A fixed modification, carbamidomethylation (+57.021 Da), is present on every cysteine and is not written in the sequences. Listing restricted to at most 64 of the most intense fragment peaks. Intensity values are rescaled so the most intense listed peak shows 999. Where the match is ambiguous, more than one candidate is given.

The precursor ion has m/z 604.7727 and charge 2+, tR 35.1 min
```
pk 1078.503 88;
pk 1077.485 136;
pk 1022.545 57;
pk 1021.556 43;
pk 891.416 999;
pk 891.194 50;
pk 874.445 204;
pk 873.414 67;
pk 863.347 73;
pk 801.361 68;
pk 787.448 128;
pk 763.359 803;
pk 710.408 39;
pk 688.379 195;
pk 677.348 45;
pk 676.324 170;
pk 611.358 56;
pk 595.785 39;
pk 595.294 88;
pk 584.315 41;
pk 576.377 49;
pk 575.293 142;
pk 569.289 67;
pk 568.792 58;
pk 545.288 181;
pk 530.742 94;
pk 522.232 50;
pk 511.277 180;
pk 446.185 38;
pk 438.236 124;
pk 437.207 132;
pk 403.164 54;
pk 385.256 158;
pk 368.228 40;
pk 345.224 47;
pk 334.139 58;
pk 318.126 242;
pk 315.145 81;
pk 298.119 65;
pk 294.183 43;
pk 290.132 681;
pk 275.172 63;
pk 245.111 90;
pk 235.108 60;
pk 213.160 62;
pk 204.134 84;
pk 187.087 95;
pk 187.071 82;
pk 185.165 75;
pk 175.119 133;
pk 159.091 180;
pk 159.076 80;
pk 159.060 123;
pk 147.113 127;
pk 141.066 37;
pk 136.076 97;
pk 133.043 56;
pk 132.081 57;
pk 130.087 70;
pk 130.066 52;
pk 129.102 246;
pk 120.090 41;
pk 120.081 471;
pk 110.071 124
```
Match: MWQSMCPLR (prob. 99%)
PTMs: only the fixed ones; Formula: C51H81N15O13S3; Error: +0.7 ppm; From protein: U5 small nuclear ribonucleoprotein 200 kDa helicase (SNRNP200, O75643); Residues: 1122-1130; Organism: Homo sapiens
Fragment matches:
* 175.119 = y1+
* 385.256 = y3+
* 545.288 = y4+
* 676.324 = y5+
* 763.359 = y6+
* 891.416 = y7+
* 1077.485 = y8+
* 318.126 = b2+
* 446.185 = b3+
* 368.228 = y3-NH3+
* 873.414 = y7-H2O+
* 437.207 = y7-H2O++
* 530.742 = y8-NH3++
* 290.132 = a2+
* 315.145 = WQ internal
* 133.043 = imm. C(cam)
* 159.091 = imm. W

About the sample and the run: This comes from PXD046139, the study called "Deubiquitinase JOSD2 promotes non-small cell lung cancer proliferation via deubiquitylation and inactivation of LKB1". Origin (species): Homo sapiens. The study asks how the deubiquitinase JOSD2 promotes non-small cell lung cancer growth, and it identifies LKB1 as a substrate whose kinase activity JOSD2 suppresses. Recorded for this sample: material: cell lysate affinity pull-down. Enzyme: trypsin. Instrument: Q Exactive Plus; fragmentation: HCD.